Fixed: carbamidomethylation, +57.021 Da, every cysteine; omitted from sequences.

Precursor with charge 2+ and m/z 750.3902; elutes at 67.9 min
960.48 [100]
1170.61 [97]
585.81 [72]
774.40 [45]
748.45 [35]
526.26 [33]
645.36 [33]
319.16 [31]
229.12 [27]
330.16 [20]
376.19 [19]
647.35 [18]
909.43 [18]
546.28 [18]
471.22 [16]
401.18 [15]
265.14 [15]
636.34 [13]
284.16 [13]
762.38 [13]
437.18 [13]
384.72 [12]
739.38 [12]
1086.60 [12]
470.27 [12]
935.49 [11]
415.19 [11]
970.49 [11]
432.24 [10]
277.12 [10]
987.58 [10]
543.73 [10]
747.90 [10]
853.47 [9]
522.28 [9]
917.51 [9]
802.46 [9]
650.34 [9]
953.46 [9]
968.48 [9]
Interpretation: DLTPLWEVNLN(+0.98)GK
How sure: 95%
Other candidates: none
Molecular formula: C68H106N16O22
Calculated monoisotopic mass: 1498.7668 Da
Precursor error: -0.6 ppm
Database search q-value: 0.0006
Measured neutral mass: 1498.766 Da
Fragment ions: {"b2": 229.12, "y3": 319.16, "b3": 330.16, "y4": 432.24, "int(PLWE)": 526.26, "y5": 546.28, "y10(2+)": 585.81, "y11(2+)": 636.34, "y6": 645.36, "int(PLWEVN)": 739.38, "y7": 774.40, "y8": 960.48, "y10": 1170.61}

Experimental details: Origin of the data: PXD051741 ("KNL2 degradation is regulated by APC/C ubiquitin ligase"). The material is from Arabidopsis thaliana. Experimental condition: extract: IgG bead affinity purification, in-gel tryptic digest. Digestion: trypsin. The experiment used maXis as its mass spectrometer.